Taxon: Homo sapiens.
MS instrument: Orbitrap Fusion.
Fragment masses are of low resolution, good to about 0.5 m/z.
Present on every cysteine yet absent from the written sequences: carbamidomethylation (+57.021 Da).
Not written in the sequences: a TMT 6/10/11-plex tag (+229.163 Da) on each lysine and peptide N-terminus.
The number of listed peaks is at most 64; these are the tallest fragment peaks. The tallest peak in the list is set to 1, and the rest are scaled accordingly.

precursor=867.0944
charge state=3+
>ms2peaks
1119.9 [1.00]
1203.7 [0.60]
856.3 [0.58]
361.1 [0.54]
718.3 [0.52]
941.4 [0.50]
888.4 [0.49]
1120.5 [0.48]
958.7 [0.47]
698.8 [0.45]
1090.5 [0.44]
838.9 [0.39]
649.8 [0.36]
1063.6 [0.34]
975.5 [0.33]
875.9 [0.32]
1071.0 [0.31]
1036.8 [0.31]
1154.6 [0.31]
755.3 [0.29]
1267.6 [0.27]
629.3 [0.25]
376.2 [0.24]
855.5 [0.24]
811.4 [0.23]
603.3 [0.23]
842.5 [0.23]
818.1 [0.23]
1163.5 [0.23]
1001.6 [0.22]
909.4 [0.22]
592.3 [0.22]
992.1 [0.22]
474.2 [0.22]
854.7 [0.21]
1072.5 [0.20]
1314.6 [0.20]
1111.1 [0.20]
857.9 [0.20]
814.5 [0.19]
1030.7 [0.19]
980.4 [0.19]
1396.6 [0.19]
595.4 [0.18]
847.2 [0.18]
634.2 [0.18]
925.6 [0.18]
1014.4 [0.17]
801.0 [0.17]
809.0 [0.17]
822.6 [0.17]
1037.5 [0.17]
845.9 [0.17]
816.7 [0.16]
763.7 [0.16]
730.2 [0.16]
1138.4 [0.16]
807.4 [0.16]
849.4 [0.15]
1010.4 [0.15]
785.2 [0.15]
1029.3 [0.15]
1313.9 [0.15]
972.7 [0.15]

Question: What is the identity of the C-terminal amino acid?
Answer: Arginine (R).

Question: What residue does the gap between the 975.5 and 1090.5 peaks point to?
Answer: A residue mass of 115.0, that of aspartate (D), matches the observed gap of 115.0.

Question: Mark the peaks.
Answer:
361.1,y3 +SVR
474.2,y4 +L
603.3,y5 +E
718.3,y6 +D
888.4,y8 +GL
975.5,y9 +S
1090.5,y10 +D
845.9,y15(2+)
629.3,b4
909.4,b6 +S[+79.9663]L
1010.4,b7 +T
1138.4,b8 +Q
1267.6,b9 +E
1396.6,b10 +E
698.8,b10(2+)
755.3,b11(2+) +L
856.3,b13(2+) +DS
941.4,b15(2+) +GL
1063.6,b17(2+) +DE
1119.9,b18(2+) +L
1163.5,b19(2+) +S
1072.5,y10-H2O
1314.6,y12-H2O
811.4,b6-H3PO4
649.8,b10-H3PO4(2+)
807.4,b13-H3PO4(2+)
875.9,b14-H2O(2+)
1014.4,b17-H3PO4(2+)
1071.0,b18-H3PO4(2+)
1111.1,b18-H2O(2+)
1154.6,b19-H2O(2+)

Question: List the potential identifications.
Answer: SVNVS[+79.9663]LTQEELDSGLDELSVR 85%; S[+79.9663]VNVSLTQEELDSGLDELSVR 10%
These differ only in where the modification sits.